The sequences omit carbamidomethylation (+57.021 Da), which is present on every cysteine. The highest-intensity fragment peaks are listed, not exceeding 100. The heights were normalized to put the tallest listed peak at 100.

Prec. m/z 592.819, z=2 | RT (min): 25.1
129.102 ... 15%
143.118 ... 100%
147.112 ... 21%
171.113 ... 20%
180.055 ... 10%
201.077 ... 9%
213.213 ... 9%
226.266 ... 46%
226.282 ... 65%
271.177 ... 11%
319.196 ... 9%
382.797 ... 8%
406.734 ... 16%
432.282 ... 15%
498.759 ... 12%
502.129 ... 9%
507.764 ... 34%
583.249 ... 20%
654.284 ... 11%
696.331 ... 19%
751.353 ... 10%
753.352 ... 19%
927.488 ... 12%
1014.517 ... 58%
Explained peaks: y1 +K = 147.112; y3 +TA = 319.196; y4 +I = 432.282; y8++ = 406.734; y9 +D = 927.488; y10 +S = 1014.517; y10++ = 507.764; b2 +AV = 171.113; b7 = 654.284; b8 +V = 753.352; y1-H2O = 129.102; y10-H2O++ = 498.759; a2 = 143.118
Top candidate: AVSDSGHVITAK
Conf.: 0.99
Molecular formula: C50H85N15O18
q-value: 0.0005
From protein: DNA-directed RNA polymerase subunit beta N-terminal section (rpoB1, Q8HTL6)
Location: 792-803
Taxon: Chlamydomonas reinhardtii
Measured neutral mass: 1183.623 Da

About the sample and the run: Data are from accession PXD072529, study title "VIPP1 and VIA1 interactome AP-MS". Organisms in this study: Synechocystis sp. PCC 6803 and Chlamydomonas reinhardtii. The sample: extract: co-immunoprecipitation eluate, in-gel trypsin digest. Peptides were produced with trypsin as the protease. These are HCD spectra.